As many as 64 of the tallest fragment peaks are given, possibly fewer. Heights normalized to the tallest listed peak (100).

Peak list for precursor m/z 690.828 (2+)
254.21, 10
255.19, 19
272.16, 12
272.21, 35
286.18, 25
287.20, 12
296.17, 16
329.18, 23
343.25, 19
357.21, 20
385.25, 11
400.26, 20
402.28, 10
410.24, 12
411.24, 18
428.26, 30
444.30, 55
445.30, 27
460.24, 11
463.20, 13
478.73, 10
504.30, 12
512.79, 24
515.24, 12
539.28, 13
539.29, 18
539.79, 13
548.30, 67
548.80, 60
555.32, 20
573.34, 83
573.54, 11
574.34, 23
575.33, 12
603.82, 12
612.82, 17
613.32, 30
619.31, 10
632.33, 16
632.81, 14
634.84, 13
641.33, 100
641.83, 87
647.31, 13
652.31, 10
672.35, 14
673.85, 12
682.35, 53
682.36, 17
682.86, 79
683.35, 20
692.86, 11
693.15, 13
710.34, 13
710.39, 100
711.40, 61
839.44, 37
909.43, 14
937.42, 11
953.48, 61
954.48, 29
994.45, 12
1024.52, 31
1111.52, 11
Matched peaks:
254.21	y2-H2O
255.19	y2-NH3
272.21	y2
286.18	b3
329.18	a4
343.25	y3
357.21	b4
400.26	a5
410.24	b5-H2O
428.26	b5
444.30	y4
512.79	y9++
548.30	y10++
555.32	y5-H2O or b11++
573.34	y5
603.82	b12++ or y11-H2O++
612.82	y11++
641.33	y12++
710.39	y6
711.40	y6 M+1
839.44	y7
909.43	a9
937.42	b9
953.48	y8
954.48	y8 M+1
1024.52	y9
Likeliest peptide: VGEAANEHETAPR, 99%
Modified residues: none; Monoisotopic mass: 1379.6430 Da; Cleavages seen: 11 of 12; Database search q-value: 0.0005; Source protein: Long-chain-fatty-acid--CoA ligase 4 (FAA4, P47912); Residues: 9-21; Specificity: one end was not made by the enzyme

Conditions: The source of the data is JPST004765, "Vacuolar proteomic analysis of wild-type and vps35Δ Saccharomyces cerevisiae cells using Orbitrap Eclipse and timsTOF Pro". The sample under study is from Saccharomyces cerevisiae. Conditions of this sample: strain: BY4741; material: isolated vacuoles; genotype: vps35 deletion; time: stationary phase. Protein cleavage by trypsin. Low-resolution MS/MS; allow 0.5 m/z on fragment masses.